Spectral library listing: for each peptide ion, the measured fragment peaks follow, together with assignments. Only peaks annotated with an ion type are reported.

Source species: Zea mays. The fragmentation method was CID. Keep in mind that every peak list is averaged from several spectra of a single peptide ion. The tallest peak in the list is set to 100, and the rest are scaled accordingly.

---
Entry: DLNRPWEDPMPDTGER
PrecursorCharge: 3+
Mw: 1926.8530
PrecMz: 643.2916
MZ: [337.652, 451.696, 462.227, 499.254, 513.726, 562.257, 577.250, 674.300, 805.341, 850.368, 902.391, 911.419, 1009.439, 1026.448, 1254.545]
abundance: [11.0, 8.3, 9.1, 6.5, 12.5, 22.2, 7.8, 100.0, 10.3, 9.0, 12.1, 8.5, 3.9, 32.0, 6.8]
annotation: ["y6++", "y8++", "y4", "b4", "b8++", "b9++", "y5", "y6", "y7", "y14++", "y8", "b7", "b8-NH3", "b8", "b10"]
Match confidence: 99%

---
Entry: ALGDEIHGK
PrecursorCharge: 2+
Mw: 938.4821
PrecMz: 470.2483
MZ: [204.130, 302.093, 323.175, 341.186, 378.182, 434.722, 454.269, 495.211, 565.300, 583.310, 698.336, 708.354, 736.350, 737.347, 755.357, 868.439]
abundance: [1.3, 2.2, 1.4, 13.5, 2.6, 6.2, 5.4, 1.0, 1.9, 8.2, 10.7, 1.1, 1.5, 6.5, 100.0, 7.8]
annotation: ["y2", "internal GDE", "y3-H2O", "y3", "y7++", "y8++", "y4", "internal DEIH", "y5-H2O", "y5", "y6", "a7", "b7", "y7-H2O", "y7", "y8"]
Match confidence: 99%

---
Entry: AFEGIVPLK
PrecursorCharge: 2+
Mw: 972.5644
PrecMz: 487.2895
MZ: [191.117, 300.150, 348.151, 357.243, 399.213, 447.220, 451.763, 456.309, 626.412, 755.455, 902.519]
abundance: [5.5, 10.4, 5.9, 98.0, 10.7, 11.0, 9.9, 20.7, 100.0, 91.6, 9.3]
annotation: ["a2", "internal EGI", "b3", "y3", "internal EGIV", "internal FEGI", "y8++", "y4", "y6", "y7", "y8"]
Match confidence: 99%